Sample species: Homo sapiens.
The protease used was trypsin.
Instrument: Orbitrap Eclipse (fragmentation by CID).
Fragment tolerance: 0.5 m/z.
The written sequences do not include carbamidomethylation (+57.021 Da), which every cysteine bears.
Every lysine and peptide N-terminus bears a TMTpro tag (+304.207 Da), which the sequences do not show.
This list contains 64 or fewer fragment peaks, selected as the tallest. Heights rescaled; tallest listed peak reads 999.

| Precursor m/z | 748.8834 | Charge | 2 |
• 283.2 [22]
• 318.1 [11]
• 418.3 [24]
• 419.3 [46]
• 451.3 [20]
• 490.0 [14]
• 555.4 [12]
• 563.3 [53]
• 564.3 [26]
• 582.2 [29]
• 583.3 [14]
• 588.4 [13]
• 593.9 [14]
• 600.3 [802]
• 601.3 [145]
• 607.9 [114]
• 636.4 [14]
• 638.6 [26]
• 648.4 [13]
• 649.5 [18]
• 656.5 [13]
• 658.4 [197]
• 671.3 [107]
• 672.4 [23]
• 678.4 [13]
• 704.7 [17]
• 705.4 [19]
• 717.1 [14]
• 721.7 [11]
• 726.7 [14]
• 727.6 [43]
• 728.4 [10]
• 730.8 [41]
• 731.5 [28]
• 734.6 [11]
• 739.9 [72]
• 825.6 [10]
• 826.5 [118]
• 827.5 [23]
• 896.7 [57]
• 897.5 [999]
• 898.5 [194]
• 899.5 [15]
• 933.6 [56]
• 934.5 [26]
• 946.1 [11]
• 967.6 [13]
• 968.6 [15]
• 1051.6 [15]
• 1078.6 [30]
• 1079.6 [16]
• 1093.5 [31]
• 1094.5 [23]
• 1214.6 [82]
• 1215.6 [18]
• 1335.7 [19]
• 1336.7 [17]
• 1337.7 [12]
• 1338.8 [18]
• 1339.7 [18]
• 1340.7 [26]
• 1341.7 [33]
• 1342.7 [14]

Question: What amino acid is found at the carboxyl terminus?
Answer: Y, that is, tyrosine.

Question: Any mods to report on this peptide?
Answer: None to report.

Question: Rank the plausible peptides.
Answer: {"SYTGLAPGYTY": "high, 99%"}

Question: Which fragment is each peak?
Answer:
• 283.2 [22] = y2
• 318.1 [11] = n/a
• 418.3 [24] = n/a
• 419.3 [46] = n/a
• 451.3 [20] = n/a
• 490.0 [14] = n/a
• 555.4 [12] = n/a
• 563.3 [53] = n/a
• 564.3 [26] = n/a
• 582.2 [29] = y5-H2O
• 583.3 [14] = y5-H2O isotope
• 588.4 [13] = n/a
• 593.9 [14] = n/a
• 600.3 [802] = y5
• 601.3 [145] = y5 isotope
• 607.9 [114] = n/a
• 636.4 [14] = n/a
• 638.6 [26] = n/a
• 648.4 [13] = n/a
• 649.5 [18] = n/a
• 656.5 [13] = n/a
• 658.4 [197] = n/a
• 671.3 [107] = y6
• 672.4 [23] = y6 isotope
• 678.4 [13] = n/a
• 704.7 [17] = n/a
• 705.4 [19] = n/a
• 717.1 [14] = n/a
• 721.7 [11] = n/a
• 726.7 [14] = n/a
• 727.6 [43] = n/a
• 728.4 [10] = n/a
• 730.8 [41] = n/a
• 731.5 [28] = n/a
• 734.6 [11] = n/a
• 739.9 [72] = precursor-H2O++
• 825.6 [10] = n/a
• 826.5 [118] = b5
• 827.5 [23] = b5 isotope
• 896.7 [57] = n/a
• 897.5 [999] = b6
• 898.5 [194] = b6 isotope
• 899.5 [15] = n/a
• 933.6 [56] = n/a
• 934.5 [26] = n/a
• 946.1 [11] = n/a
• 967.6 [13] = n/a
• 968.6 [15] = n/a
• 1051.6 [15] = n/a
• 1078.6 [30] = n/a
• 1079.6 [16] = n/a
• 1093.5 [31] = n/a
• 1094.5 [23] = n/a
• 1214.6 [82] = b9
• 1215.6 [18] = b9 isotope
• 1335.7 [19] = n/a
• 1336.7 [17] = n/a
• 1337.7 [12] = n/a
• 1338.8 [18] = n/a
• 1339.7 [18] = n/a
• 1340.7 [26] = n/a
• 1341.7 [33] = n/a
• 1342.7 [14] = n/a

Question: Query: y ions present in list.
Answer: y2, y5 and y6.